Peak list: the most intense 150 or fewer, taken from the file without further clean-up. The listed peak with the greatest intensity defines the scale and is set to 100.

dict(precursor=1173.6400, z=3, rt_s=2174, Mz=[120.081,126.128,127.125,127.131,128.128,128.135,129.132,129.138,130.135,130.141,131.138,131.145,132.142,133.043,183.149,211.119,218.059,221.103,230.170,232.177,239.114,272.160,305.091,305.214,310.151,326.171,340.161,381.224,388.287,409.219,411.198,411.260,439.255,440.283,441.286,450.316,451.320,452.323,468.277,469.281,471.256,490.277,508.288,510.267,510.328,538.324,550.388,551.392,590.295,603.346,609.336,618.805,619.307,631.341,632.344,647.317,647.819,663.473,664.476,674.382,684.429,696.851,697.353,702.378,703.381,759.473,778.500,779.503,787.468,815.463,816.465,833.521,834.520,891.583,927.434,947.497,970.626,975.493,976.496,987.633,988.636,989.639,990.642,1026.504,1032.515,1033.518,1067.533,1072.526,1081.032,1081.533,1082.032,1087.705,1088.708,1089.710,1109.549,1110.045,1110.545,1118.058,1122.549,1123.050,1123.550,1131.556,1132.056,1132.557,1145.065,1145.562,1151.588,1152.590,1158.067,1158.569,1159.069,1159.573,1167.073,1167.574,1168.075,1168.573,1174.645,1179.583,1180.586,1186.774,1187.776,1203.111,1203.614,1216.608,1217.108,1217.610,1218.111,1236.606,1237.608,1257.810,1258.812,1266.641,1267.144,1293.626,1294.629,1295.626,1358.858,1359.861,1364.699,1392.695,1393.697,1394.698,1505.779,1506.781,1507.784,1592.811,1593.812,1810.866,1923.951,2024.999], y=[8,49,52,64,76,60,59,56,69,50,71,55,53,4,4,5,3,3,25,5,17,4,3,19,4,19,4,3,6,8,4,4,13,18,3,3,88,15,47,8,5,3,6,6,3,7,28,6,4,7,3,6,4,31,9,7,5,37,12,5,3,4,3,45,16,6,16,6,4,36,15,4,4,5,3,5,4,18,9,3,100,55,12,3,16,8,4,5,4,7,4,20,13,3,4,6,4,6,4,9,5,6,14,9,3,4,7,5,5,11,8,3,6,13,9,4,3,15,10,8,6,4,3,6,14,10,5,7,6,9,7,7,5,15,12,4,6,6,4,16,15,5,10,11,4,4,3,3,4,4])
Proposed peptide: [+304.2071]-YYALC[+57.0215]GFGGVLSC[+57.0215]GLTHTAVVPLDLVK[+304.2071] - very high, 99%
PTMs: a TMTpro tag on the N-terminus, carbamidomethylation on C5, carbamidomethylation on C13 and a TMTpro tag on K27; Theoretical neutral mass: 3517.8963 Da; Share of listed intensity explained: 90%; Backbone bonds with an ion: 22 of 26; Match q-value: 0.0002; Protein match: Solute carrier family 25 member 3 (Slc25a3, Q8VEM8); Species: Mus musculus; Residues the ladder does not order: C13-H17
Matched peaks:
451.320	y1
550.388	y2
663.473	y3
778.500	y4
891.583	y5
988.636	y6
1087.705	y7
1186.774	y8
1257.810	y9
1358.858	y10
468.277	b1
631.341	b2
702.378	b3
815.463	b4
975.493	b5
1032.515	b6
1179.583	b7
1236.606	b8
1293.626	b9
1392.695	b10
1505.779	b11
1592.811	b12
1081.032	b17++
1131.556	b18++
1167.073	b19++
1216.608	b20++
970.626	y6-H2O
1122.549	b18-H2O++
1158.067	b19-H2O++
440.283	a1
603.346	a2
674.382	a3
787.468	a4
947.497	a5
1151.588	a7
1364.699	a10
211.119	int TH-CO
218.059	int C[+57.0215]G
221.103	int TH-H2O
239.114	int TH
272.160	int GLT
305.091	int SC[+57.0215]G
310.151	int HTA
326.171	int PLD
340.161	int THT
409.219	int GLTH
411.198	int THTA
439.255	int PLDL
538.324	int PLDLV
120.081	immonium F
133.043	immonium C(cam)
305.214	cleaved tag
126.128	reporter
127.125	reporter
127.131	reporter
128.128	reporter
128.135	reporter
129.132	reporter
129.138	reporter
130.135	reporter
130.141	reporter
131.138	reporter
131.145	reporter
132.142	reporter
441.286	a1 iso1
452.323	y1 iso1
469.281	b1 iso1
551.392	y2 iso1
632.344	b2 iso1
664.476	y3 iso1
703.381	b3 iso1
779.503	y4 iso1
816.465	b4 iso1
976.496	b5 iso1
989.639	y6 iso1
990.642	y6 iso2
1033.518	b6 iso1
1081.533	b17++ iso1
1082.032	b17++ iso2
1088.708	y7 iso1
1089.710	y7 iso2
1123.050	b18-H2O++ iso1
1123.550	b18-H2O++ iso2
1132.056	b18++ iso1
1132.557	b18++ iso2
1152.590	a7 iso1
1158.569	b19-H2O++ iso1
1159.069	b19-H2O++ iso2
1159.573	b19-H2O++ iso3
1167.574	b19++ iso1
1168.075	b19++ iso2
1168.573	b19++ iso3
1180.586	b7 iso1
1187.776	y8 iso1
1217.108	b20++ iso1
1217.610	b20++ iso2
1218.111	b20++ iso3
1237.608	b8 iso1
1258.812	y9 iso1
1294.629	b9 iso1
1295.626	b9 iso2
1359.861	y10 iso1
1393.697	b10 iso1
1394.698	b10 iso2
1506.781	b11 iso1
1507.784	b11 iso2
1593.812	b12 iso1

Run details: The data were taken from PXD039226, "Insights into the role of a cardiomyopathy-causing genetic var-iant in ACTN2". The sample analysed here came from Mus musculus. The digest was prepared with trypsin. Instrument used: Q Exactive HF.